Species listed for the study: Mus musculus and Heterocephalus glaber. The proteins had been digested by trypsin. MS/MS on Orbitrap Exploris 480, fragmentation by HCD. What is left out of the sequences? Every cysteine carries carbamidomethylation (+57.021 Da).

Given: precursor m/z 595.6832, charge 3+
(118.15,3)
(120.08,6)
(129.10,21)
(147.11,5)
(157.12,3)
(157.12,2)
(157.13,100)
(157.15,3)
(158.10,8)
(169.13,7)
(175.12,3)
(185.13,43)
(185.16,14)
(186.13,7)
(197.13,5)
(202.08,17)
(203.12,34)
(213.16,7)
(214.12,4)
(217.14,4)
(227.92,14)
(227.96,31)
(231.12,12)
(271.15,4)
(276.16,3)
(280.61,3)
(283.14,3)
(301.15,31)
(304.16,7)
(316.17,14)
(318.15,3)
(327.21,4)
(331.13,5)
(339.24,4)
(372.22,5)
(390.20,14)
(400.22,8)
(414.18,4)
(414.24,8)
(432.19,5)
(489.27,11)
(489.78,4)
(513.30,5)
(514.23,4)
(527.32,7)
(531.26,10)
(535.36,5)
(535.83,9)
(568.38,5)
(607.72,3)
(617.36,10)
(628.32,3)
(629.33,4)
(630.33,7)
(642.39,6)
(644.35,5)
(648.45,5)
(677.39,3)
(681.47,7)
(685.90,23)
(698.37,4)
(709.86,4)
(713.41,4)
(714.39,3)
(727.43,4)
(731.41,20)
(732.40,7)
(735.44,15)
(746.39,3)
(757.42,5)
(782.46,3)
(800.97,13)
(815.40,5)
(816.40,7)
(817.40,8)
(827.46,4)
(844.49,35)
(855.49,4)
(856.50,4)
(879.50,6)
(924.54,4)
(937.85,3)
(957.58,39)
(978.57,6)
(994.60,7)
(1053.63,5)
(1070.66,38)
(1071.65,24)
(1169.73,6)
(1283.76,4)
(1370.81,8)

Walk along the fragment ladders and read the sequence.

Neutral precursor mass: 1784.028 Da, from m/z 595.6832 at charge 3+.

y ladder (C-terminus first), start = water + proton (19.018):
y1 147.11: +128.09 = K
y2 276.16: +129.05 = E
y3 390.20: +114.04 = N
y4 489.27: +99.07 = V
y5 617.36: +128.09 = K
y6 731.41: +114.05 = N
y7 844.49: +113.08 = L/I
y8 957.58: +113.09 = L/I
y9 1070.66: +113.08 = L/I
y10 1169.73: +99.07 = V
y11 1283.76: +114.03 = N
y12 1370.81: +87.05 = S
From the end of the y ladder to the whole peptide (MH+): 414.23 = an open gap

b series, reading in from the N-terminus, initial value a proton (1.007):
b2 185.13: +184.12 = possibly A + L/I (order not shown)
b3 316.17: +131.04 = M

From b 316.17, y 1370.81 and the neutral mass: 99.06 = V

Partial sequence: <184.12>MVSNVLLLNKVNEK. Each L may be isoleucine.

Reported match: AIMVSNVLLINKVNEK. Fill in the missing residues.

184.12: AI, 184.121 by calculation
The peptide's calculated mass is 1784.023 Da.

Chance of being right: 99%
Ions assigned:
| m/z | ion |
|---|---|
| 147.11 | y1 |
| 276.16 | y2 |
| 390.20 | y3 |
| 489.27 | y4 |
| 617.36 | y5 |
| 731.41 | y6 |
| 844.49 | y7 |
| 957.58 | y8 |
| 1070.66 | y9 |
| 535.83 | y9++ |
| 1169.73 | y10 |
| 1283.76 | y11 |
| 642.39 | y11++ |
| 1370.81 | y12 |
| 685.90 | y12++ |
| 735.44 | y13++ |
| 800.97 | y14++ |
| 185.13 | b2 |
| 316.17 | b3 |
| 129.10 | y1-H2O |
| 714.39 | y6-NH3 |
| 827.46 | y7-NH3 |
| 414.24 | y7-NH3++ |
| 1053.63 | y9-NH3 |
| 527.32 | y9-NH3++ |
| 677.39 | y12-NH3++ |
| 157.13 | a2 |
| 185.16 | internal VL-CO |
| 202.08 | internal SN |
| 203.12 | internal MV-CO |
| 213.16 | internal VL |
| 214.12 | internal NV |
| 231.12 | internal MV |
| 283.14 | internal VSN-H2O |
| 301.15 | internal VSN |
| 318.15 | internal MVS |
| 400.22 | internal VSNV |
| 432.19 | internal MVSN |